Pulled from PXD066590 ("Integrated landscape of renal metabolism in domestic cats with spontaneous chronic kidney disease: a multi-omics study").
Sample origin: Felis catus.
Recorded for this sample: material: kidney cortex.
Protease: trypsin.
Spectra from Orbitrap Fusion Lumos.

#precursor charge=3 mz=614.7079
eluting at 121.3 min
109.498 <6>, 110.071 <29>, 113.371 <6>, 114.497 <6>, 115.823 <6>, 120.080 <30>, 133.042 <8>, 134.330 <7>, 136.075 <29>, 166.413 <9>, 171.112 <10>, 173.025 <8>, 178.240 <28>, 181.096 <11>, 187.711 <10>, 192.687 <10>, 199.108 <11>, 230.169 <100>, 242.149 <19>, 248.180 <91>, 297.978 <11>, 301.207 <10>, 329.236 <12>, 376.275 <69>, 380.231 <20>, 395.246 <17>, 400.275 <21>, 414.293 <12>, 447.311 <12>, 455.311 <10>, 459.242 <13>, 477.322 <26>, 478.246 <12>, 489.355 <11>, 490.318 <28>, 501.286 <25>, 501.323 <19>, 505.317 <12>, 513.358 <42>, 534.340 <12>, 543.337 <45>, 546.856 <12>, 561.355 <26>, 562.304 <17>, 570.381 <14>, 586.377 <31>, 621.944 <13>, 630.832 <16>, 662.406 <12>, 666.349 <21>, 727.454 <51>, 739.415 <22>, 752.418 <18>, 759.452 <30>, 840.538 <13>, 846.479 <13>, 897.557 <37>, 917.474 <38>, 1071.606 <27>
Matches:
1. (+229.16)-EAALILGVSPTANK(+229.16): 99%
Modifications: a TMT 6/10/11-plex tag on the N-terminus and a TMT 6/10/11-plex tag on K14 | Theoretical neutral mass: 1841.1028 Da | Precursor mass error: -0.5 ppm | Protein's organism: Felis catus | Neutral mass: 1841.102 Da | Order taken from the database: E1-A3
Annotated peaks: 230.17 -> tag ion, 376.28 -> y1, 727.45 -> b5, 897.56 -> b7, 759.45 -> y5, 490.32 -> y2, 561.36 -> y3, 501.29 -> b3, 380.23 -> y5(2+), 846.48 -> y6, 840.54 -> b6, 662.41 -> y4